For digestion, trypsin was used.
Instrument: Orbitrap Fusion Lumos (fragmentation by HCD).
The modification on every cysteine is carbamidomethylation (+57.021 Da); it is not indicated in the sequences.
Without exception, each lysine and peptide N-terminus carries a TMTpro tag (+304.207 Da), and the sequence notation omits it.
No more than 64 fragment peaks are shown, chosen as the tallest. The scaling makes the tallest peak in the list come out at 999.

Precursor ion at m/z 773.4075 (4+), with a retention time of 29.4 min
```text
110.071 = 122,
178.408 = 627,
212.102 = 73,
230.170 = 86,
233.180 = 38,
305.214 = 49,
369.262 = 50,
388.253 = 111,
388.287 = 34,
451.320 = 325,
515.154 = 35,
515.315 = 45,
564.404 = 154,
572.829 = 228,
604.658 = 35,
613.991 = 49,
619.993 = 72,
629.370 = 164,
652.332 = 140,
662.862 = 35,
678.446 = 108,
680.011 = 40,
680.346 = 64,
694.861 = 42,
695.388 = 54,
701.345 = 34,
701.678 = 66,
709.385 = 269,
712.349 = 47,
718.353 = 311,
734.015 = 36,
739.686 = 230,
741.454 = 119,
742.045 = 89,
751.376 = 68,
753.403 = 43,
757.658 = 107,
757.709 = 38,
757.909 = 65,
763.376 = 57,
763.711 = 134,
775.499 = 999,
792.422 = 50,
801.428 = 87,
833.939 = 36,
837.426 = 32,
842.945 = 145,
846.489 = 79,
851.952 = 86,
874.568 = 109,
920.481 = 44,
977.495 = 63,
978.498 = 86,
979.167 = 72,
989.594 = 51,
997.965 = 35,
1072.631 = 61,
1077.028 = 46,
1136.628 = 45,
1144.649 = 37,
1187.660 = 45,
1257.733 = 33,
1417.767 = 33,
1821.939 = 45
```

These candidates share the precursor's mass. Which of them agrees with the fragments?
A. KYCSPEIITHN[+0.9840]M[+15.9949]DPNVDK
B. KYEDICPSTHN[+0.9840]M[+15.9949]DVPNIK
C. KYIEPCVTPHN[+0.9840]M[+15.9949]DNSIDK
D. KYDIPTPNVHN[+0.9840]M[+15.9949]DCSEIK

Pick B, KYEDICPSTHN[+0.9840]M[+15.9949]DVPNIK. The number of matched b and y ions is 2 for A, 26 for B, 2 for C and 3 for D.

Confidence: 98%
Ions assigned: {"451.320": "y1", "564.404": "y2", "678.446": "y3", "775.499": "y4", "388.253": "y4^2", "874.568": "y5", "989.594": "y6", "1136.628": "y7", "694.861": "y9^2", "837.426": "y12^2", "369.262": "b1^2", "515.315": "b3^2", "1144.649": "b4", "572.829": "b4^2", "1257.733": "b5", "629.370": "b5^2", "1417.767": "b6", "709.385": "b6^2", "757.909": "b7^2", "801.428": "b8^2", "851.952": "b9^2", "920.481": "b10^2", "613.991": "b10^3", "652.332": "b11^3", "701.345": "b12^3", "739.686": "b13^3", "1072.631": "y7-CH4SO", "1187.660": "y8-CH4SO", "662.862": "y9-CH4SO^2", "792.422": "b8-H2O^2", "842.945": "b9-H2O^2", "1821.939": "b10-H2O", "212.102": "int. PN", "515.154": "int. HN[+0.9840]M[+15.9949]D", "110.071": "imm(H)", "305.214": "whole tag", "701.678": "b12^3+i"}